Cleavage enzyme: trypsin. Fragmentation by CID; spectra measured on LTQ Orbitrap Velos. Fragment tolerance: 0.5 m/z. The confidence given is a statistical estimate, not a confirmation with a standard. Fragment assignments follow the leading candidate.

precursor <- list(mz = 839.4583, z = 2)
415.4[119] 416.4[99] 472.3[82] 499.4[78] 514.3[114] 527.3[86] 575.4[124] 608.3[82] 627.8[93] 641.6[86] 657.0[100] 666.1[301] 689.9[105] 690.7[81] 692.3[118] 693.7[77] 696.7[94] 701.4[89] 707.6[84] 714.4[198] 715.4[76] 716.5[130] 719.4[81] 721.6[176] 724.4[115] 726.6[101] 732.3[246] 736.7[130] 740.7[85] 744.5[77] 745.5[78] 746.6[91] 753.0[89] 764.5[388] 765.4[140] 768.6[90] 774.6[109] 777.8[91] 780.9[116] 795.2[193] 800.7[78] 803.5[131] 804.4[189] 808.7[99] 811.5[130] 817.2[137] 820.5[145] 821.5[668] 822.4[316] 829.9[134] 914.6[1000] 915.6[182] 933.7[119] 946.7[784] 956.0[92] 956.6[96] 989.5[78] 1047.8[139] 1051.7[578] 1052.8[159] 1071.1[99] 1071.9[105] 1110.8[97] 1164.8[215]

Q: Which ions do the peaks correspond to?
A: y(6) at 716.5; y(8) at 914.6; y(9) at 1051.7; y(10) at 1164.8; b(3) at 415.4; b(4) at 514.3; b(6) at 764.5; y(7)-NH3 at 800.7; b(6)-H2O or y(13) 2+ at 746.6; b(6) M+1 at 765.4; y(8) M+1 at 915.6; y(9) M+1 at 1052.8

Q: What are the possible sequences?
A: WIDVLHPTEEVLAR
Certainty: highly likely, 90%
Other contenders: none